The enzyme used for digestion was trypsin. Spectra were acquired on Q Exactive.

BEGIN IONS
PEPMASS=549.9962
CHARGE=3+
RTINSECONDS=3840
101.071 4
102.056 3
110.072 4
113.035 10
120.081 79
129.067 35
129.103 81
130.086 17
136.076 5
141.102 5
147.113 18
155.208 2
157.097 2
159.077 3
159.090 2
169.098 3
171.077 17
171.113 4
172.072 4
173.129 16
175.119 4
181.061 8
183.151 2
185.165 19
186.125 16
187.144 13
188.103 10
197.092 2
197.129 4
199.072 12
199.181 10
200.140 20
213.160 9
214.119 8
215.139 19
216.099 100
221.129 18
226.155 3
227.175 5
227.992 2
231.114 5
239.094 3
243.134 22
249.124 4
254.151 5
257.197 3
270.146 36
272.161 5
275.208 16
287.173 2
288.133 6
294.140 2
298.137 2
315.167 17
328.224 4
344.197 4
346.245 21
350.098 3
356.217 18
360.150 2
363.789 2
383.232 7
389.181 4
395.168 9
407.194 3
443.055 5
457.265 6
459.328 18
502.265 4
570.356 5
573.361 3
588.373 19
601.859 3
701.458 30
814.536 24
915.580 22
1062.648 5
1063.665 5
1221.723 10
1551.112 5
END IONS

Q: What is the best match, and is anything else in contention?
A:
1) TNVLGTFTLLEIAKK [99%]

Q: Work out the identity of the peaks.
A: 216.099 [b2+] | 129.103 [y1-H2O+] | 120.081 [imm. F] | 701.458 [y6+] | 814.536 [y7+] | 915.580 [y8+] | 243.134 [LE internal] | 346.245 [y3+] | 200.140 [AK internal] | 588.373 [y5+] | 215.139 [TL internal] | 185.165 [VL-CO internal] | 221.129 [TF-CO internal] | 356.217 [LLE internal] | 459.328 [y4+] | 147.113 [y1+] | 130.086 [y1-NH3+] | 315.167 [b3+] | 186.125 [NV-CO internal] | 275.208 [y2+] | 187.144 [TL-CO internal] | 199.072 [b2-NH3+] | 188.103 [a2+] | 199.181 [LL-CO internal] | 213.160 [VL internal] | 214.119 [NV internal] | 457.265 [TLLE internal] | 231.114 [TF-H2O internal] | 570.356 [y5-H2O+] | 1062.648 [y9+] | 227.175 [LL internal] | 272.161 [LGT internal] | 254.151 [LGT-H2O internal] | 197.129 [TL-H2O internal] | 171.113 [LG internal] | 328.224 [TLL internal] | 249.124 [TF internal] | 102.056 [imm. E] | 159.077 [GT internal] | 407.194 [GTFT internal] | 601.859 [y11-H2O++] | 257.197 [y2-H2O+] | 298.137 [b3-NH3+] | 287.173 [a3+]

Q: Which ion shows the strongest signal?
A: m/z 216.099, ion b2+, the first 2 residues (TN), charge 1+.

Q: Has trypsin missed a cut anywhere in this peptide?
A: Uncut after K14; total 1.